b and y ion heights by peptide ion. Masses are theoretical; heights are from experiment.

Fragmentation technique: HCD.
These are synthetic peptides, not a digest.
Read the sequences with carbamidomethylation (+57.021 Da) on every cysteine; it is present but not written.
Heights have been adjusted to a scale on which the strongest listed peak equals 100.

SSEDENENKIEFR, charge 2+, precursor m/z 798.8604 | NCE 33
175.071|26 b2
175.119|32 y1
304.114|6 b3
322.187|100 y2
403.730|1 y6(2+)
419.141|22 b4
451.230|78 y3
468.251|2 y7(2+)
525.272|16 y8(2+)
548.183|8 b5
564.314|61 y4
589.794|27 y9(2+)
647.307|35 y10(2+)
662.226|4 b6
692.409|26 y5
711.828|27 y11(2+)
755.344|20 y12(2+)
791.269|8 b7
806.452|49 y6
905.312|2 b8
935.495|32 y7
1049.537|48 y8
1146.491|9 b10
1178.580|21 y9
1275.534|11 b11
1293.607|25 y10
1422.650|9 y11

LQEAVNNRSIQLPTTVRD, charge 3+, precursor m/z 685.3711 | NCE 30
134.045|4 y1
242.150|38 b2
290.146|1 y2
344.685|12 y6(2+)
371.193|11 b3
389.214|2 y3
442.230|3 b4
490.262|2 y4
506.762|2 b9(2+)
541.298|1 b5
563.304|1 b10(2+)
591.310|4 y5
627.333|3 b11(2+)
643.365|2 y11(2+)
688.362|42 y6
700.386|5 y12(2+)
757.408|20 y13(2+)
801.446|7 y7
806.942|18 y14(2+)
833.450|2 b15(2+)
842.460|36 y15(2+)
906.982|100 y16(2+)
929.505|6 y8
971.011|6 y17(2+)
1012.517|3 b9
1125.601|4 b10
1253.660|2 b11
1366.744|1 b12

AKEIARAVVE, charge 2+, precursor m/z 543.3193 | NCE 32
148.060|14 y1
200.139|23 b2
247.129|11 y2
329.182|15 b3
335.206|2 b6(2+)
420.259|13 b8(2+)
442.266|2 b4
469.793|10 b9(2+)
507.801|14 y9(2+)
573.336|5 y5
644.373|23 y6
669.404|3 b6
740.441|6 b7
757.457|36 y7
839.510|19 b8
886.499|100 y8
938.578|6 b9

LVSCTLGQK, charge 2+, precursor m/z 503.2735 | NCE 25
147.113|2 y1
213.160|48 b2
300.192|3 b3
332.193|6 y3
397.197|13 y7(2+)
445.277|2 y4
446.731|4 y8(2+)
546.325|5 y5
706.355|6 y6
793.387|100 y7
892.456|7 y8

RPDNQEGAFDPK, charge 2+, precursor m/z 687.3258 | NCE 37
147.113|21 y1
244.166|100 y2
254.161|7 b2
359.193|1 y3
369.188|18 b3
399.180|1 b7(2+)
483.231|2 b4
611.290|2 b5
740.332|6 b6
797.354|5 b7
868.391|8 b8
1015.459|6 b9
1130.486|68 b10

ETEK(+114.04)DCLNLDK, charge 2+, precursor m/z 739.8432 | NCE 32
147.113|34 y1
231.098|10 b2
262.140|73 y2
359.156|3 b5(2+)
360.140|2 b3
375.224|39 y3
439.208|1 y7(2+)
489.267|53 y4
560.277|20 y8(2+)
602.351|22 y5
624.798|5 y9(2+)
675.322|8 y10(2+)
717.305|3 b5
762.381|49 y6
877.408|100 y7
990.420|3 b7
1104.463|1 b8
1119.546|27 y8
1217.547|2 b9
1248.589|13 y9

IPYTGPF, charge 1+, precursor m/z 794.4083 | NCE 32
211.144|52 b2
263.139|100 y2
320.160|39 y3
374.207|31 b3
421.208|35 y4
475.255|37 b4
532.277|19 b5
584.271|9 y5
681.324|84 y6

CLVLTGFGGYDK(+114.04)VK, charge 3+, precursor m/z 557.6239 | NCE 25
147.113|21 y1
246.181|11 y2
274.122|42 b2
373.190|28 b3
383.708|23 y5(2+)
412.219|21 y6(2+)
440.730|50 y7(2+)
486.274|10 b4
488.319|18 y3
514.264|18 y8(2+)
542.775|12 y9(2+)
587.322|7 b5
593.299|29 y10(2+)
603.346|56 y4
644.344|46 b6
649.841|25 y11(2+)
699.375|40 y12(2+)
766.409|36 y5
791.412|6 b7
823.431|39 y6
880.452|100 y7
905.455|14 b9
1084.542|13 y9

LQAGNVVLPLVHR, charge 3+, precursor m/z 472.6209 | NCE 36
175.119|20 y1
242.150|12 b2
311.195|16 y5(2+)
312.178|8 y2
313.187|4 b3
370.208|2 b4
411.246|19 y3
484.251|7 b5
524.330|17 y4
583.320|17 b6
621.383|100 y5
682.388|2 b7
734.467|27 y6
833.536|15 y7
932.604|2 y8

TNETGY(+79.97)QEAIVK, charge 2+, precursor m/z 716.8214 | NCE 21
147.113|24 y1
216.098|64 b2
246.181|49 y2
345.140|69 b3
359.265|13 y3
430.302|11 y4
446.188|34 b4
494.231|2 y8(2+)
503.210|7 b5
544.755|10 y9(2+)
559.345|8 y5
609.276|55 y10(2+)
666.298|14 y11(2+)
687.404|18 y6
746.239|7 b6
930.433|16 y7
987.455|99 y8
1003.340|3 b8
1074.378|11 b9
1088.502|100 y9
1187.462|24 b10
1217.545|37 y10
1286.530|12 b11

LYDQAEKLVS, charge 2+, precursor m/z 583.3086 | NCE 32
106.050|30 y1
205.118|20 y2
277.155|47 b2
392.182|23 b3
446.297|18 y4
520.240|8 b4
575.340|17 y5
591.277|20 b5
646.377|22 y6
720.320|32 b6
774.436|13 y7
848.415|53 b7
889.463|47 y8
961.499|100 b8

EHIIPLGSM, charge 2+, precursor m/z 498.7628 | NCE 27
150.058|100 y1
237.090|64 y2
267.109|27 b2
294.112|17 y3
295.668|7 b5(2+)
352.211|3 b6(2+)
380.193|80 b3
380.721|4 b7(2+)
407.196|3 y4
424.237|6 b8(2+)
434.241|1 y8(2+)
493.277|98 b4
504.249|56 y5
590.330|16 b5
617.333|2 y6
703.414|34 b6
760.435|52 b7
847.467|41 b8

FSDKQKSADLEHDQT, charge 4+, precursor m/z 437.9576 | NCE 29
120.066|36 y1
235.108|19 b2
336.498|15 b9(3+)
350.135|6 b3
363.151|3 y3
367.695|6 b6(2+)
411.211|10 b7(2+)
446.730|9 b8(2+)
462.893|7 b12(3+)
478.230|6 b4
501.235|46 b13(3+)
504.243|100 b9(2+)
534.585|5 y14(3+)
543.922|10 b14(3+)
560.785|9 b10(2+)
606.288|14 b5
625.307|9 b11(2+)
693.836|2 b12(2+)
734.383|4 b6
742.337|5 y6
751.350|16 b13(2+)
892.452|2 b8
1007.479|2 b9